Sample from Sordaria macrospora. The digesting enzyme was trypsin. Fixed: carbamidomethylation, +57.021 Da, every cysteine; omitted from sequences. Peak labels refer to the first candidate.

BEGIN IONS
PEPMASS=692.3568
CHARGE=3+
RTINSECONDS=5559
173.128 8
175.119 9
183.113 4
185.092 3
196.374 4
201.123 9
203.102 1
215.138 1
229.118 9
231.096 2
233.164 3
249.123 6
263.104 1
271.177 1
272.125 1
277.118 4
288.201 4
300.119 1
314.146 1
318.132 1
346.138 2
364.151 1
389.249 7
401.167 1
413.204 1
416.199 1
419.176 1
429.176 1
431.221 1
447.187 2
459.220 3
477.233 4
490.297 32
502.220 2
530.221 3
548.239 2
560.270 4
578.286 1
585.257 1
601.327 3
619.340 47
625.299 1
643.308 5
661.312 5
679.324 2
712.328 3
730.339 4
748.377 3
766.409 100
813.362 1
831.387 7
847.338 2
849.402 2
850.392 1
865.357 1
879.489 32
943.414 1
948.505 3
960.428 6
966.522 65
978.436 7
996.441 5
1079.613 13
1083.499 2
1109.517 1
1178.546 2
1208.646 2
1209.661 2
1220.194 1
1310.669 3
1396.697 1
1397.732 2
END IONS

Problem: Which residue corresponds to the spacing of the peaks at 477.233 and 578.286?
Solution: A gap of 101.053 fits threonine (T), residue mass 101.048.

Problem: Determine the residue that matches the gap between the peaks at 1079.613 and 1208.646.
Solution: Measured gap 129.033 versus residue mass 129.043: a match to glutamate (E).

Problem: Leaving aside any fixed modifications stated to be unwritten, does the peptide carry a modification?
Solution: Negative.

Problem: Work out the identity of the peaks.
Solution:
mz,ion
175.119,y1
288.201,y2
389.249,y3
490.297,y4
619.340,y5
766.409,y6
879.489,y7
966.522,y8
1079.613,y9
1208.646,y10
229.118,b2
477.233,b4
578.286,b5
679.324,b6
996.441,b9
1109.517,b10
271.177,y2-17
601.327,y5-18
948.505,y8-18
459.220,b4-18
560.270,b5-18
661.312,b6-18
849.402,b8-18
978.436,b9-18
1178.546,b11-18
201.123,a2
185.092,internal TT-18
203.102,internal TT
215.138,internal TI
231.096,internal TE
249.123,internal FT
263.104,internal DF
277.118,internal FE
346.138,internal DFT-18
364.151,internal DFT
419.176,internal TSTE

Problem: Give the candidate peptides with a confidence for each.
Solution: IDFTTTSTEISLFETTIR
ID confidence: 0.99

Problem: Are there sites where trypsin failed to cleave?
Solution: There are none.

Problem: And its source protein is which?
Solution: alpha-1,2-Mannosidase (SMACR_03884, A0A8S8ZS51), residues 141 to 158.